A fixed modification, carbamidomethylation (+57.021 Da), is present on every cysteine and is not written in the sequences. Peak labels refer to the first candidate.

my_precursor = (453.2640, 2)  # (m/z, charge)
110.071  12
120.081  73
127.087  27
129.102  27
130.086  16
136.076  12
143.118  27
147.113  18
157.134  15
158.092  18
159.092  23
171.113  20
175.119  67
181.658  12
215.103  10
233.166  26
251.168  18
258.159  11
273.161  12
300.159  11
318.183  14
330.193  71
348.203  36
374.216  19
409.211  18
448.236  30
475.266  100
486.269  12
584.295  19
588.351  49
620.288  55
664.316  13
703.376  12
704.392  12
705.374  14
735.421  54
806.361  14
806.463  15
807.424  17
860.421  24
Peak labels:
y1 +R	175.119
y4 +GAA	374.216
y5 +T	475.266
y6 +I	588.351
y7 +F	735.421
y8 +A	806.463
b2 +VA	171.113
b3 +F	318.183
y1-NH3	158.092
a2	143.118
immonium F	120.081
Proposed sequence: VAFITGAAR
Confidence: firm
Mass error: +0.4 ppm | Backbone bonds with an ion: 6 of 8 | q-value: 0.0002 | Order not fixed by the main ion series: G6-A8

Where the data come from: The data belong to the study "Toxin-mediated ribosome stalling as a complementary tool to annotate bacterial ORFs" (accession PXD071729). The specimen is from Mycobacterium tuberculosis H37Rv. Proteolytic enzyme: trypsin. Acquisition was done on Orbitrap Eclipse.